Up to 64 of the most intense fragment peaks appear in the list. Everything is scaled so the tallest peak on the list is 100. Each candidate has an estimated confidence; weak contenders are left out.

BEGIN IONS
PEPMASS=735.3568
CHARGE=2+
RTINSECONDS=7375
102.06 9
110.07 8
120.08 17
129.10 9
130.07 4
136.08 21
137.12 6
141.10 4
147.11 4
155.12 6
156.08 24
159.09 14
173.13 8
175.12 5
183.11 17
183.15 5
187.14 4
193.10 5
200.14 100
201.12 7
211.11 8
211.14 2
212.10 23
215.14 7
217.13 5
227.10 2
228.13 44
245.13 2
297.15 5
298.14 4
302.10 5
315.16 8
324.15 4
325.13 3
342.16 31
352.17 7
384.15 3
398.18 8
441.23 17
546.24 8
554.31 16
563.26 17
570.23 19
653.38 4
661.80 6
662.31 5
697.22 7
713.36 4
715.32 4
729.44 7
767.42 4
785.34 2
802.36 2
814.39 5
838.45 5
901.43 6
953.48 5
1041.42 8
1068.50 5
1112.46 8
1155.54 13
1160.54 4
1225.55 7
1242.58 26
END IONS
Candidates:
#1 NLSSDDANVLVWH, probability 99%
Modifications: none | Theoretical neutral mass: 1468.6947 Da | Species: Homo sapiens | Observed mass: 1468.699 Da
Annotation: H immonium (110.07) | y1 (156.08) | W immonium (159.09) | int(LS-CO) (173.13) | int(LS-H2O) (183.11) | a2 (200.14) | int(LS) (201.12) | b2-NH3 (211.11) | b2 (228.13) | b3-H2O (297.15) | b3-NH3 (298.14) | int(DDA) (302.10) | b3 (315.16) | y2-H2O (324.15) | y2 (342.16) | y3 (441.23) | y4 (554.31) | y5 (653.38) | y6 (767.42) | y7 (838.45) | y8 (953.48) | y9 (1068.50) | y10 (1155.54) | y11-NH3 (1225.55) | y11 (1242.58)

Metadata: Sample from Homo sapiens. The experiment used HCD for fragmentation.